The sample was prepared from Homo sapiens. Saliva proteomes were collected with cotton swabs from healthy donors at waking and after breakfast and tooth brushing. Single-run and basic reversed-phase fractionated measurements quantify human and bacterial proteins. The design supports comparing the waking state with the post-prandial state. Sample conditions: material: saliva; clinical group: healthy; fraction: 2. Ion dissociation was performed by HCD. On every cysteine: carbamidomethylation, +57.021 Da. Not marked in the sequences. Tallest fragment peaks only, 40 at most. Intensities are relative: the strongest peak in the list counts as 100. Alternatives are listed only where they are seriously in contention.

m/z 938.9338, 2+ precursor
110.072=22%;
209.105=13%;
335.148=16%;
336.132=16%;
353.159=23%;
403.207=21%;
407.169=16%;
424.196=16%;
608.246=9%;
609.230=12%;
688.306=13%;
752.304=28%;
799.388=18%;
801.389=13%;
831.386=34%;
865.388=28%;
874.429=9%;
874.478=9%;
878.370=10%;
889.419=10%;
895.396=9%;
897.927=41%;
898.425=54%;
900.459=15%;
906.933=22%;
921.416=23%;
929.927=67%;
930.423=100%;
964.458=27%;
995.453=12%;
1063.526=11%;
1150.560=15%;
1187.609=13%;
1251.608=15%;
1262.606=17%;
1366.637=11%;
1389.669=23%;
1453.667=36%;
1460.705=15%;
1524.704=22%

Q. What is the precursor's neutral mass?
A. Taking the proton mass 1.00728 off the m/z and then multiplying by 2 gives 1875.853 Da.

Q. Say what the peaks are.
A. 403.207 [y3] | 752.304 [y6] | 865.388 [y7] | 964.458 [y8] | 1063.526 [y9] | 1150.560 [y10] | 1251.608 [y11] | 1366.637 [y12] | 1453.667 [y13] | 1524.704 [y14] | 831.386 [y15++] | 353.159 [b3] | 424.196 [b4] | 688.306 [y6-CH4SO] | 801.389 [y7-CH4SO] | 900.459 [y8-CH4SO] | 1187.609 [y11-CH4SO] | 1389.669 [y13-CH4SO] | 1460.705 [y14-CH4SO] | 799.388 [y15-CH4SO++] | 335.148 [b3-H2O] | 336.132 [b3-NH3] | 407.169 [b4-NH3] | 608.246 [b6-H2O] | 609.230 [b6-NH3] | 895.396 [b9-H2O] | 995.453 [b10-NH3] | 906.933 [parent-CH4SO++] | 929.927 [parent-H2O++] | 930.423 [parent-NH3++] | 209.105 [int HA] | 110.072 [H immonium]

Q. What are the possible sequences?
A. QSHASDTSVVLSM[Oxidation]DNNR, confident, 99%